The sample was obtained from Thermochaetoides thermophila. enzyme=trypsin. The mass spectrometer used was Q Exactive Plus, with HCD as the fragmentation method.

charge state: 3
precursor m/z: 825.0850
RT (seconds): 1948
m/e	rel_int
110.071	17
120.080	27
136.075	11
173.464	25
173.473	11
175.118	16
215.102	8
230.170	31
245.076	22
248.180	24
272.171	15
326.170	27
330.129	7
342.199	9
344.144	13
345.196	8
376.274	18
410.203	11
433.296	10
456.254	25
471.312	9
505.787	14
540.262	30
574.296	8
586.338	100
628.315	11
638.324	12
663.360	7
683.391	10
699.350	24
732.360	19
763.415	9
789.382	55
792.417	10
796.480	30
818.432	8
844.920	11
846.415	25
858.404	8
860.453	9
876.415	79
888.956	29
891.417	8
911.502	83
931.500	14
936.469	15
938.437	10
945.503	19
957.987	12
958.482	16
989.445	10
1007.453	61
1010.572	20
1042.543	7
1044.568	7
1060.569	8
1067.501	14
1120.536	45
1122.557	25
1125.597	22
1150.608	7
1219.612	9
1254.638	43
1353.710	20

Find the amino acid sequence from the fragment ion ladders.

With a charge of 3+, the precursor at m/z 825.0850 amounts to 2472.233 Da as a neutral molecule.

Series: y; read from: C-terminus; start: water plus a proton (19.018):
y1 175.118: +156.100 = R
y2 272.171: +97.053 = P
y ion 574.296: +302.125 = a stretch of undetermined residues
y ion 732.360: +158.064 = possibly A + S, or G + T (order not shown)
y ion 789.382: +57.022 = G
y ion 876.415: +87.033 = S
y ion 1007.453: +131.038 = M
y ion 1120.536: +113.083 = L/I
y ion 1219.612: +99.076 = V
Remainder from the last y ion to MH+: 1253.63 = a stretch of undetermined residues

Series: b; read from: N-terminus; start: a proton (1.007):
b ion 471.312: +470.305 = possibly L/I + Q, after taking off the terminal +229.16 (order not shown)
b ion 586.338: +115.026 = D
b ion 683.391: +97.053 = P
b ion 796.480: +113.089 = L/I
b ion 911.502: +115.022 = D
b ion 1010.572: +99.070 = V
b ion 1125.597: +115.025 = D
b ion 1254.638: +129.041 = E
b ion 1353.710: +99.072 = V

Reading, N- to C-terminus: <470.305>DPLDVDEVLMSG<158.064><302.125>PR (unresolved stretches are given as masses). Any L could be I.

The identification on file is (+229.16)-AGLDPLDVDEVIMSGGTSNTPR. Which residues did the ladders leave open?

The gap of 470.305 is (+229.16)-AGL, calculated 470.306.
The gap of 158.064 is GT, calculated 158.069.
The gap of 302.125 is SNT, calculated 302.123.
The whole peptide comes to 2472.237 Da, against 2472.233 measured.

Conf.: almost certain, 99%
Marked peaks:
y1	175.118
internal-DV	215.102
whole tag	230.170
internal-DE	245.076
y2	272.171
internal-LDP	326.170
internal-DVD	330.129
internal-EVI	342.199
internal-VDE	344.144
b3	471.312
internal-PLDVD	540.262
y5	574.296
b4	586.338
b5	683.391
y7	732.360
y8	789.382
b6	796.480
y9-H2O	858.404
y9	876.415
b7	911.502
y10-H2O	989.445
y10	1007.453
b8	1010.572
y11	1120.536
b9	1125.597
y12	1219.612
b10	1254.638
b11	1353.710